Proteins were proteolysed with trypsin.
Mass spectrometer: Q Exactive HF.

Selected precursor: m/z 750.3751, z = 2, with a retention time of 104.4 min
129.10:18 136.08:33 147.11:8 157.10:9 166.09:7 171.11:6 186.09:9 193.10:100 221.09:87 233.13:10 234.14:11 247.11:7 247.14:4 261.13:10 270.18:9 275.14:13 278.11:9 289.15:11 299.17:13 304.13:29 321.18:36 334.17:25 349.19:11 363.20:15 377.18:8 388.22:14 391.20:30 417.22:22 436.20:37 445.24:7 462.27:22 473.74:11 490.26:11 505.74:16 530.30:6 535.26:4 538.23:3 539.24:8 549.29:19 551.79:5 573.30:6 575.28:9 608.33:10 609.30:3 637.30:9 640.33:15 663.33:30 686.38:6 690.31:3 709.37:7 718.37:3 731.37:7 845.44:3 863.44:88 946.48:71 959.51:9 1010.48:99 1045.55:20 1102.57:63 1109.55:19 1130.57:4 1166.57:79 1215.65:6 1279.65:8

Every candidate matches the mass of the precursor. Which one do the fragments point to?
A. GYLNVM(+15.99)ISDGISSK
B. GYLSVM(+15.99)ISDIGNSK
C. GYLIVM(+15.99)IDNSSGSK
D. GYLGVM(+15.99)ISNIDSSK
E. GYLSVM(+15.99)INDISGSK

Which one? D, GYLGVM(+15.99)ISNIDSSK.

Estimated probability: 99%
Peak assignments:
y1-18: 129.10
Imm-Y: 136.08
y1: 147.11
internal GV: 157.10
internal LG: 171.11
a2: 193.10
b2: 221.09
internal M(+15.99)I-28: 233.13
y2: 234.14
internal VM(+15.99): 247.11
internal M(+15.99)I: 261.13
internal LGV: 270.18
internal GVM(+15.99): 304.13
y3: 321.18
b3: 334.17
a4: 363.20
b4: 391.20
internal LGVM(+15.99): 417.22
y4: 436.20
a5: 462.27
y9-64^2: 473.74
b5: 490.26
y9^2: 505.74
y5: 549.29
b6-64: 573.30
y12-64^2: 608.33
a6: 609.30
b6: 637.30
y12^2: 640.33
y6: 663.33
b7-64: 686.38
precursor-64^2: 718.37
y8-18: 845.44
y8: 863.44
y9-64: 946.48
y9: 1010.48
y10-64: 1045.55
y11-64: 1102.57
y10: 1109.55
y11: 1166.57
y12-64: 1215.65
y12: 1279.65